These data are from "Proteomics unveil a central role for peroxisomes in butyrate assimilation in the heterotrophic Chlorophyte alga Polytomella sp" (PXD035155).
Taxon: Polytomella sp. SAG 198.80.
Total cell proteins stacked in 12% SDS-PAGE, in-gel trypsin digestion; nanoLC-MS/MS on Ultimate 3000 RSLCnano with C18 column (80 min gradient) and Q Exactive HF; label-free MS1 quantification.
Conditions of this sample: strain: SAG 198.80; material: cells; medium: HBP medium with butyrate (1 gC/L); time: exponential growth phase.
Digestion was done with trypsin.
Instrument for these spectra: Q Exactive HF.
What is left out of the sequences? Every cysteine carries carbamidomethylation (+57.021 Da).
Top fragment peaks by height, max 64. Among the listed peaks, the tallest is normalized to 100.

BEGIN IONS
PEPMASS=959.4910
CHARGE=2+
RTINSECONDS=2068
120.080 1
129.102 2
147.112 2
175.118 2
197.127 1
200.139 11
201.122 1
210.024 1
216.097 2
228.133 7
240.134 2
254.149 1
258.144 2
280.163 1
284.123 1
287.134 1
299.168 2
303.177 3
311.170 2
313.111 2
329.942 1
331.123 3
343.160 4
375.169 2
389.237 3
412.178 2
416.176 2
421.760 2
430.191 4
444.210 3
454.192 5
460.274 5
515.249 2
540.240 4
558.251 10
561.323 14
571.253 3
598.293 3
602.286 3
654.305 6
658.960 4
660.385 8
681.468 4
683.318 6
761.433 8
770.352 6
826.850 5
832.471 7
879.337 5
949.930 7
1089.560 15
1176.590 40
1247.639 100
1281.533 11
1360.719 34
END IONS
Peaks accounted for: 1247.639 y(12), 1176.590 y(11), 1360.719 y(13), 1089.560 y(10), 561.323 y(5), 200.139 a(2), 558.251 b(5), 761.433 y(7), 660.385 y(6), 832.471 y(8), 228.133 b(2), 654.305 b(6)-NH3, 460.274 y(4), 343.160 b(3), 540.240 b(5)-H2O, 430.191 b(4), 389.237 y(3), 331.123 int. DSQ, 258.144 y(2)-H2O, 129.102 y(1)-H2O, 412.178 b(4)-H2O, 313.111 int. DSQ-H2O, 147.112 y(1), 416.176 int. ASEQ, 216.097 int. SQ, 201.122 int. TV
Assignment: NIDSQIASEQATVTALEK (prob. 99%)
Modifications: none | Formula: C80H136N22O32 | Bond coverage: 14 of 17 | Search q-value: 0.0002 | From protein: Glucosidase 2 subunit beta (PPAR00522_LOCUS2848, A0A7S0UTQ5) | Residues: 163-180 | Observed mass: 1916.967 Da | Order not fixed by the main ion series: N1-I2, E9-Q10, L16-E17